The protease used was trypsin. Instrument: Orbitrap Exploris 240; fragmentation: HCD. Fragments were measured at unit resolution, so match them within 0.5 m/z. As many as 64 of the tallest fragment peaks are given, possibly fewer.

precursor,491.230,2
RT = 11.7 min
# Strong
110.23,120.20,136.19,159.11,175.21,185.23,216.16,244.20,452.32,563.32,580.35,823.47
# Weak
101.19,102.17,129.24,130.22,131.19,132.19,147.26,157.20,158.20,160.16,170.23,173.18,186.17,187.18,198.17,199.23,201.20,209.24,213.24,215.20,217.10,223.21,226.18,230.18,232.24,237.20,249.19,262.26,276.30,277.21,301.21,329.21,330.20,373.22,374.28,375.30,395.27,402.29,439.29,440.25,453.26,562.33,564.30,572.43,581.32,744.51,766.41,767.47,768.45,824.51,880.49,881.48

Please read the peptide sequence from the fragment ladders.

Precursor neutral mass is 980.445 Da (m/z 491.230, charge state 2+).

y ladder as read from the C-terminus, with water plus a proton (19.018) as the base:
y1 175.21: +156.19 = R
y2 232.24: +57.03 = G
y3 395.27: +163.03 = Y
y4 452.32: +57.05 = G
y5 580.35: +128.03 = K/Q
y6 766.41: +186.06 = W
y7 823.47: +57.06 = G
y8 880.49: +57.02 = G
Beyond the last y ion, up to the whole peptide (MH+): 100.96 = T

Reading from the N-terminal end, the b series starts at a proton (1.007):
b? 216.16: +215.15 = a gap that fits K/Q + S, or N + T (order open)
b? 402.29: +186.13 = W

The matched peptide reads TGGWQGYGR and has a calculated mass of 980.446 Da. The steps do not tell K from Q, so the letters chosen there are not shown by the ladders.

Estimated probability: 0.99
Peak annotations:
m/z 136.19: imm. Y
m/z 157.20: y1-H2O
m/z 158.20: y1-NH3
m/z 175.21: y1
m/z 198.17: b3-H2O
m/z 215.20: y2-NH3
m/z 216.16: b3
m/z 232.24: y2
m/z 374.28: a4
m/z 395.27: y3
m/z 402.29: b4
m/z 452.32: y4
m/z 453.26: y4 isotope
m/z 562.33: y5-H2O
m/z 563.32: y5-NH3
m/z 564.30: y5-NH3 isotope
m/z 580.35: y5
m/z 581.32: y5 isotope
m/z 766.41: y6
m/z 767.47: y6 isotope
m/z 823.47: y7
m/z 824.51: y7 isotope
m/z 880.49: y8